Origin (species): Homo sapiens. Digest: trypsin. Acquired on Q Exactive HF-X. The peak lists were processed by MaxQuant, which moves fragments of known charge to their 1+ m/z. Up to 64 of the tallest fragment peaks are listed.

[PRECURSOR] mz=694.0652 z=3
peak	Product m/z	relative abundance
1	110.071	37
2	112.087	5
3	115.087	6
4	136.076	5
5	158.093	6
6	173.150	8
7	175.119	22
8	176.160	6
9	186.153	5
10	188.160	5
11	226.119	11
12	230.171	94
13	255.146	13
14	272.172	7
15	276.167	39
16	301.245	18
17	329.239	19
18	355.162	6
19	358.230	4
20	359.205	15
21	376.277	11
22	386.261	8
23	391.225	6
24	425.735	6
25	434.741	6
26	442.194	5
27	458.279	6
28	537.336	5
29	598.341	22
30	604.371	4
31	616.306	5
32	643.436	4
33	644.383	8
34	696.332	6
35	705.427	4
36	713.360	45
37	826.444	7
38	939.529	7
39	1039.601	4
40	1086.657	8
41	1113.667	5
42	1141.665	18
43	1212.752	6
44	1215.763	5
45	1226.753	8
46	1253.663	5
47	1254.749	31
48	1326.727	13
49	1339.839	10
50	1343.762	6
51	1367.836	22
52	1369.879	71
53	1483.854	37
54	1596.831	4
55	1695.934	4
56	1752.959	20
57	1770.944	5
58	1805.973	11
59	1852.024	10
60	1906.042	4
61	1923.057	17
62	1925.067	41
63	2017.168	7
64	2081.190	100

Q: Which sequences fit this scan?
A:
#1 (+229.16)-VGPDGK(+229.16)ELIPQESPR [very high, 99%]

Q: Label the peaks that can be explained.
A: y1 175.119 | y2 272.172 | y3 359.205 | y5 616.306 | y6 713.360 | y7 826.444 | y8 939.529 | b1 329.239 | b2 386.261 | b4 598.341 | b7 1141.665 | b8 1254.749 | b9 1367.836 | y1-17 158.093 | y2-17 255.146 | y6-17 696.332 | a1 301.245 | a7 1113.667 | a8 1226.753 | a9 1339.839 | int PQE 355.162 | int PQES 442.194 | R-17 immonium 112.087 | whole tag 230.171